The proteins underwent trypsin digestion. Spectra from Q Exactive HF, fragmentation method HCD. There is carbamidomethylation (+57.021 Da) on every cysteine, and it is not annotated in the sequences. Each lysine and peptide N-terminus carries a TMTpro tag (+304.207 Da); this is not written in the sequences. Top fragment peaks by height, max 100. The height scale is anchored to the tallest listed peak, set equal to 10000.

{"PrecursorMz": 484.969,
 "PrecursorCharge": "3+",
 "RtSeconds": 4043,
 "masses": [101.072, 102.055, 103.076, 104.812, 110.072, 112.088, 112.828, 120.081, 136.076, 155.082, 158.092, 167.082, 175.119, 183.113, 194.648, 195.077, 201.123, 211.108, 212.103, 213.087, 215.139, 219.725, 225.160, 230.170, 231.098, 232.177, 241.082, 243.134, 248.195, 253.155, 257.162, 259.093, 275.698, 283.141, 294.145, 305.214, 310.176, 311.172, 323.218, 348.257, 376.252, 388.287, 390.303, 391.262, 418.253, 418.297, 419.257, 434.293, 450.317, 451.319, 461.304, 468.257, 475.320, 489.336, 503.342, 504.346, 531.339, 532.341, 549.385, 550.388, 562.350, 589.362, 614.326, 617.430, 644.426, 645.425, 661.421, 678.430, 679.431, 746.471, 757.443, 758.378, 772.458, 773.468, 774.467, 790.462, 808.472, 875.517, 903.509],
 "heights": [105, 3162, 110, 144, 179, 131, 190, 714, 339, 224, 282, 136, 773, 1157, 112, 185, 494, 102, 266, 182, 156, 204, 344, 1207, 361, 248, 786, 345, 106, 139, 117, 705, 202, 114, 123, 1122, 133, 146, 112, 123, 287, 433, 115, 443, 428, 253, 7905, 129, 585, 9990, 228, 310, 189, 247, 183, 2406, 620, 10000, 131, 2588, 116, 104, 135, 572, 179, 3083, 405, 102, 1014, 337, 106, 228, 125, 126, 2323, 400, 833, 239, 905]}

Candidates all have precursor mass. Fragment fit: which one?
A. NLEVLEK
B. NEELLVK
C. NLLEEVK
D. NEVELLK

C.

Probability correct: 0.99
Fragment matches: {"451.32": "y1", "550.39": "y2", "275.70": "y2++", "679.43": "y3", "808.47": "y4", "419.26": "b1", "532.34": "b2", "645.43": "b3", "774.47": "b4", "903.51": "b5", "434.29": "y1-NH3", "661.42": "y3-H2O", "790.46": "y4-H2O", "757.44": "b4-NH3", "391.26": "a1", "504.35": "a2", "617.43": "a3", "746.47": "a4", "875.52": "a5", "215.14": "int LE-CO", "231.10": "int EE-CO", "241.08": "int EE-H2O", "243.13": "int LE", "259.09": "int EE", "102.06": "E immonium", "305.21": "cleaved tag"}